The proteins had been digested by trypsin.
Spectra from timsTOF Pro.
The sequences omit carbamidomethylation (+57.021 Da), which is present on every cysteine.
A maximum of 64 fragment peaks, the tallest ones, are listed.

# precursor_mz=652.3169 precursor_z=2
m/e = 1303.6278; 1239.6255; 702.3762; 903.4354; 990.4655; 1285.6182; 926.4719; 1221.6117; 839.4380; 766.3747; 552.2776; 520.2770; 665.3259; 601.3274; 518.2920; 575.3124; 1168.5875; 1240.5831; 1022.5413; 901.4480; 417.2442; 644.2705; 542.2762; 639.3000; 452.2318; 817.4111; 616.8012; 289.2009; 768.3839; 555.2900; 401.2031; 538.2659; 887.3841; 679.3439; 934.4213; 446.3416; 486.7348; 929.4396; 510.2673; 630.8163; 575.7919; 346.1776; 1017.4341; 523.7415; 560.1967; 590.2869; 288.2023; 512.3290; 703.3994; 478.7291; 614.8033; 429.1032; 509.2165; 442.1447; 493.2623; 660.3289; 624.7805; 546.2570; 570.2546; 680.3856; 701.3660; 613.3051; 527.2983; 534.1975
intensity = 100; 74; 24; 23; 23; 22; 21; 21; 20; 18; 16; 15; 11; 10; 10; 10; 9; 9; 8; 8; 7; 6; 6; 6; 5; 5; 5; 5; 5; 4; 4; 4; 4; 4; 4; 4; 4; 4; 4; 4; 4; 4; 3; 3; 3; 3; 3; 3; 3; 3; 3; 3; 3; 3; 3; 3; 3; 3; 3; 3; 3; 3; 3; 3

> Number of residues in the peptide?
A total of 11 residues.

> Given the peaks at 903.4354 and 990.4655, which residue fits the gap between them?
The match is serine (S): gap 87.0301, residue mass 87.0320.

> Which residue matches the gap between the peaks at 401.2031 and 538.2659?
The match is histidine (H): gap 137.0628, residue mass 137.0589.

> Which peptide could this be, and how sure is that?
AELSHTM[+15.9949]TELR
Certainty: 99%

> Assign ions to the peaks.
y2+ (288.20); y3+ (417.24); y4+ (518.29); y5+ (665.33); y6+ (766.37); y7+ (903.44); y8+ (990.47); y9++ (552.28); y10++ (616.80); b4+ (401.20); b5+ (538.27); b6+ (639.30); b8+ (887.38); y5-CH4SO+ (601.33); y6-CH4SO+ (702.38); y7-CH4SO+ (839.44); y8-CH4SO+ (926.47); y8-H2O++ (486.73); y9-CH4SO++ (520.28); y10-CH4SO+ (1168.59); a5+ (510.27); parent+ (1303.63)

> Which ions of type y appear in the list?
y2, y3, y4, y5, y6, y7, y8, y9 and y10.

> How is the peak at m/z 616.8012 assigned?
That peak, m/z 616.8012, is y10++: the last 10 residues (ELSHTMTELR), charge 2+.

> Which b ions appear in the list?
b4, b5, b6 and b8.

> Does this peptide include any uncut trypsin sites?
No missed cleavages.